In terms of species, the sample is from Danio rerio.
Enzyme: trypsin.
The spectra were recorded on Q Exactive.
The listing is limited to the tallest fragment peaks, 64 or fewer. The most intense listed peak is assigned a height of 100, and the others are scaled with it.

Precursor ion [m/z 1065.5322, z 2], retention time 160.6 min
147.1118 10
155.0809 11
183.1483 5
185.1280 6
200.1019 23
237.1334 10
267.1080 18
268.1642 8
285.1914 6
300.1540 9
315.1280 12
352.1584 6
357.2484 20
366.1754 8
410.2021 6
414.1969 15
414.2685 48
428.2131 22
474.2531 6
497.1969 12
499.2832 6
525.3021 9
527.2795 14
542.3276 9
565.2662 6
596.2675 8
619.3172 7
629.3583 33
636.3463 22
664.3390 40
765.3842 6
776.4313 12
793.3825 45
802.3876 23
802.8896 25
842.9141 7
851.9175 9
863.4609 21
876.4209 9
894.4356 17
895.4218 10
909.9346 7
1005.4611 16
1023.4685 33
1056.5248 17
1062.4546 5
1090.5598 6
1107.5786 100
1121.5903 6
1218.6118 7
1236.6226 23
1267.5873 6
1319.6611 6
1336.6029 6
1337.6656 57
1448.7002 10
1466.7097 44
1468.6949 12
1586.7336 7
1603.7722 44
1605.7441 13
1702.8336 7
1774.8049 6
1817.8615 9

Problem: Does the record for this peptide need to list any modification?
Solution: No, none to report.

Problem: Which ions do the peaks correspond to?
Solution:
147.1118: y1+
357.2484: y3+
414.2685: y4+
542.3276: y5+
629.3583: y6+
776.4313: y7+
863.4609: y8+
1107.5786: y10+
1236.6226: y11+
1337.6656: y12+
1466.7097: y13+
1603.7722: y14+
802.3876: y14++
1702.8336: y15+
851.9175: y15++
1817.8615: y16+
200.1019: b3+
428.2131: b5+
527.2795: b6+
664.3390: b7+
793.3825: b8+
894.4356: b9+
1023.4685: b10+
1267.5873: b12+
525.3021: y5-NH3+
1090.5598: y10-NH3+
1218.6118: y11-H2O+
1319.6611: y12-H2O+
1448.7002: y13-H2O+
1586.7336: y14-NH3+
842.9141: y15-H2O++
410.2021: b5-H2O+
876.4209: b9-H2O+
1005.4611: b10-H2O+
1336.6029: b13-H2O+
499.2832: a6+
636.3463: a7+
765.3842: a8+
1056.5248: prec-H2O++
155.0809: internal GP
185.1280: internal AL
237.1334: internal VH
267.1080: internal HE
268.1642: internal GPL
300.1540: internal ALD
352.1584: internal DVH
366.1754: internal VHE
497.1969: internal HETE
802.8896: y14++ 13C

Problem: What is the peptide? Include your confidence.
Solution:
1. GAALDVHETEPFSFSQGPLK, 99%

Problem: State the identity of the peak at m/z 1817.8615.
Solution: m/z: 1817.8615 | Ion: y16+ | Description: the last 16 residues (DVHETEPFSFSQGPLK), charge 1+